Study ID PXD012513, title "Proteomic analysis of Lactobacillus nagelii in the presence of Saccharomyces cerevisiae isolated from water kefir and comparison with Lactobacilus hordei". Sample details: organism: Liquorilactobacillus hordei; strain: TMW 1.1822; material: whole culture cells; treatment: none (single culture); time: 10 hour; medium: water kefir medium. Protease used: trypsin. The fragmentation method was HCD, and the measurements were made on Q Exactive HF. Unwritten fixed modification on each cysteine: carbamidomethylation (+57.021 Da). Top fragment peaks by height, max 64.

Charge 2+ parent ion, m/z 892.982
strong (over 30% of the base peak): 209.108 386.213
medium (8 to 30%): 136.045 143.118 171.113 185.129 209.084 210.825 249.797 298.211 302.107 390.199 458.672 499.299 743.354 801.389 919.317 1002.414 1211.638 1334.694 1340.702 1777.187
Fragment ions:
mz,ion
386.213,y3
499.299,y4
743.354,y6
1211.638,y10
1340.702,y11
185.129,b2
298.211,b3
Match: LAIFEIQNIEDIPNR [confident]
PTMs: none
Monoisotopic mass: 1783.9468 Da
Explained intensity: 40%
Bonds covered: 7 of 14
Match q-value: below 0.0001
Taxon: Liquorilactobacillus hordei